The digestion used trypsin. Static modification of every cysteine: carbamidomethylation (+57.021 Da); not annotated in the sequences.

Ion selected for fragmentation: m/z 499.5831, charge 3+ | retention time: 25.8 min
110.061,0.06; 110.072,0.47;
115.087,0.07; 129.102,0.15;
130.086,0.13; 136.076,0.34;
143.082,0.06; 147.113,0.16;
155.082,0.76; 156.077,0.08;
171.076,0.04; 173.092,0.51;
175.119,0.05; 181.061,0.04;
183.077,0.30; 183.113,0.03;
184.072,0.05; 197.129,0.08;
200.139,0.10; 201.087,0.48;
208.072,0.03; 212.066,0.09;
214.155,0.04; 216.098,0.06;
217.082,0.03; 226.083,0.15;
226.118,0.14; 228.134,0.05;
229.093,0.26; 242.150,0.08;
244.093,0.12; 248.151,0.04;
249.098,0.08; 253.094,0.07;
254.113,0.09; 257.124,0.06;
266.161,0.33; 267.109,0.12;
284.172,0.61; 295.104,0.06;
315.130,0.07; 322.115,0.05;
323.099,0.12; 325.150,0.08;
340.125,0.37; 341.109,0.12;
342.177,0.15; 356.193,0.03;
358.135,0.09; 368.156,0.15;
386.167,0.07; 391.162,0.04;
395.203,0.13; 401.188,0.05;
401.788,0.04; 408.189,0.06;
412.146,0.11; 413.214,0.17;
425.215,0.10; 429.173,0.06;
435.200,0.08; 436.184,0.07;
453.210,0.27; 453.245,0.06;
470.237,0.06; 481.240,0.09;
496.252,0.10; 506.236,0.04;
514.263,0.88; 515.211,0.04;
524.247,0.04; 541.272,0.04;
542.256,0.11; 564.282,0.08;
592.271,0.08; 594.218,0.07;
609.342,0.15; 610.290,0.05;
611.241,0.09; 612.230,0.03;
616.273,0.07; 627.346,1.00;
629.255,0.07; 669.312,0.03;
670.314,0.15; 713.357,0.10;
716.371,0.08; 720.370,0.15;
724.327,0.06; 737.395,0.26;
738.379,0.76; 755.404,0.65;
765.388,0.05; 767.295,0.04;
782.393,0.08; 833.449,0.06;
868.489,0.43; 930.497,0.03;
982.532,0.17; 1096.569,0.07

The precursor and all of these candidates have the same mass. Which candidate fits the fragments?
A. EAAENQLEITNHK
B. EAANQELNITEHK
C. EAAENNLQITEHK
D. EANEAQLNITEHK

C: EAAENNLQITEHK. The b and y ion matches total 6 for A, 7 for B, 12 for C and 9 for D.

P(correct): 0.99
Peak assignments:
imm. H	110.072
int(AA-CO)	115.087
y1-H2O	129.102
y1-NH3	130.086
int(AA)	143.082
y1	147.113
a2	173.092
b2-H2O	183.077
int(NL-CO)	200.139
b2	201.087
int(LQ-CO)	214.155
int(EN-CO)	216.098
int(EN-H2O)	226.083
int(NL)	228.134
int(NN)	229.093
int(LQ)	242.150
int(EN)	244.093
int(EH-H2O)	249.098
b3-H2O	254.113
y2-H2O	266.161
int(EH)	267.109
y2	284.172
int(AEN)	315.130
int(ENN-H2O)	340.125
int(NNL)	342.177
int(NLQ)	356.193
int(ENN)	358.135
int(TEH)	368.156
int(AAEN)	386.167
y3-H2O	395.203
y3	413.214
int(AENN)	429.173
int(ITEH)	481.240
y4-H2O	496.252
y4	514.263
b5	515.211
b6-H2O	611.241
b6-NH3	612.230
y5	627.346
b6	629.255
b7-H2O	724.327
y6-H2O	737.395
y6-NH3	738.379
y6	755.404
y7	868.489
y8	982.532
y9	1096.569
Apparently also in the isolation window: TRPDAELGSAQTPR/3 at m/z 500.26, with y1 175.119, b4 470.237, b5 541.272, b6 670.314, y7 716.371